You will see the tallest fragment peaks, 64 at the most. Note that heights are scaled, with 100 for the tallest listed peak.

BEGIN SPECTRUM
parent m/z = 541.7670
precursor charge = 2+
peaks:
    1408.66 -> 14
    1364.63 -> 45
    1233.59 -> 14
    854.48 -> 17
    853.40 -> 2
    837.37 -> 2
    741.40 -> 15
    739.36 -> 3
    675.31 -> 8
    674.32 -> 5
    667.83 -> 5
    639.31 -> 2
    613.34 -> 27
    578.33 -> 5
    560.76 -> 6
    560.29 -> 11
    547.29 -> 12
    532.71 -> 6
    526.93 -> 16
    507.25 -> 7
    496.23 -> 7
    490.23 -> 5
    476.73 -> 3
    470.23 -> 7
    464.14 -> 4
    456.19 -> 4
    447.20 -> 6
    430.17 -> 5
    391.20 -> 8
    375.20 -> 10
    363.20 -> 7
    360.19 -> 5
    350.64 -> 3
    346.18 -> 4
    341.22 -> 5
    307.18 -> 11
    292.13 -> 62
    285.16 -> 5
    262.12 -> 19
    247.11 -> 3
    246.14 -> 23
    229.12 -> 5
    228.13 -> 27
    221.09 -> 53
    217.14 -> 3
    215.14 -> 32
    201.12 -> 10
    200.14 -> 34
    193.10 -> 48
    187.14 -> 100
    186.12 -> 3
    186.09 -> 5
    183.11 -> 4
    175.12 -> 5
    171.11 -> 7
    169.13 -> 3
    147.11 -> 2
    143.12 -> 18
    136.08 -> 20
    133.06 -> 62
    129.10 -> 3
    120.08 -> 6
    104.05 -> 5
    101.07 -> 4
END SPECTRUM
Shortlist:
  GYAVGQFNLN: 99%
Chemical formula: C49H71N13O15; Calculated mass: 1081.5193 Da; Precursor error: +0.2 ppm; Explained intensity: 42%; Backbone bonds with an ion: 7 of 9; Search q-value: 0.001; Source protein: Probable fructose-bisphosphate aldolase (fbaA, P13243); Protein positions: 17-26; Organism: Bacillus subtilis; Observed mass: 1081.519 Da; Peptide ends: one end was not made by the enzyme
Assigned peaks: [(133.06, "y1"), (246.14, "y2"), (360.19, "y3"), (507.25, "y4"), (221.09, "b2"), (292.13, "b3"), (391.20, "b4"), (228.13, "y2-H2O"), (229.12, "y2-NH3"), (490.23, "y4-NH3"), (675.31, "y6-NH3"), (193.10, "a2"), (363.20, "a4"), (285.16, "internal VGQ"), (375.20, "internal FNL"), (447.20, "internal GQFN"), (101.07, "Q immonium"), (120.08, "F immonium"), (136.08, "Y immonium")]

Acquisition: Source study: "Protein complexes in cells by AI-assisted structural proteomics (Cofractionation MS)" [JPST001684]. This sample is of Bacillus subtilis subsp. subtilis str. 168 origin. Sample conditions: strain: 168. Protein digestion was performed with trypsin. The instrument used was Q Exactive.